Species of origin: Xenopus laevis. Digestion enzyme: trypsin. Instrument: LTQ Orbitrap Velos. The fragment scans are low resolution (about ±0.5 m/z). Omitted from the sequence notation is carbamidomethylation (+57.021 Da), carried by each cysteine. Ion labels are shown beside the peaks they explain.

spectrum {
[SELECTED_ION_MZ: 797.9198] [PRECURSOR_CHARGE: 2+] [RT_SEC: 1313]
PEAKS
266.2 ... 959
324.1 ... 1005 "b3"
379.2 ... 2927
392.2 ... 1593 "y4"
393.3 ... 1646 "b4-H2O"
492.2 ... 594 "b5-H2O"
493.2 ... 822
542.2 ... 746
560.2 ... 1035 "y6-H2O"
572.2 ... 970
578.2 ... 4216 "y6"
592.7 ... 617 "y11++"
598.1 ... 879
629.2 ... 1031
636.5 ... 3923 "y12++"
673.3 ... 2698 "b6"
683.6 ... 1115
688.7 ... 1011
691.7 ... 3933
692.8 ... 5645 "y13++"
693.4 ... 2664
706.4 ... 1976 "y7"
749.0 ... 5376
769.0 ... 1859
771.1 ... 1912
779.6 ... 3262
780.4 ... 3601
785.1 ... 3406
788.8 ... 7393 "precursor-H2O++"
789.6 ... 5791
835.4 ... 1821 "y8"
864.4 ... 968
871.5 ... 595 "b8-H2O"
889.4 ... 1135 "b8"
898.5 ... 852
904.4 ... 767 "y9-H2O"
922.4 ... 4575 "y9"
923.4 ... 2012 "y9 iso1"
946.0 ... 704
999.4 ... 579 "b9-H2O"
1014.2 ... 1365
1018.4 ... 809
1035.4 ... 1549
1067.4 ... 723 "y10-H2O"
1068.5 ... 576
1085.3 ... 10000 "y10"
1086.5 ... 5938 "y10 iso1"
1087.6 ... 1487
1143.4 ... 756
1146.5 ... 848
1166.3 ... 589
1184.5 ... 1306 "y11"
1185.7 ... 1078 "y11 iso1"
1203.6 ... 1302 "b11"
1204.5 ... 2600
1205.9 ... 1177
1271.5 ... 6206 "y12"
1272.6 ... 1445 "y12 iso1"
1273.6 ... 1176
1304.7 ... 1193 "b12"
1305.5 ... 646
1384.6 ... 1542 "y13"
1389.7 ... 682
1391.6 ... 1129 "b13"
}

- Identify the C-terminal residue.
  Lysine, symbol K.

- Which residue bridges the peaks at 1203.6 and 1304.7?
  Between the peaks lies a gap of 101.1, matching threonine (T), for which the residue mass is 101.0.

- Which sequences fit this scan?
  #1 PLISVYSEKGETSGK (near certain)

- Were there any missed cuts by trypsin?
  1 in total, after K9.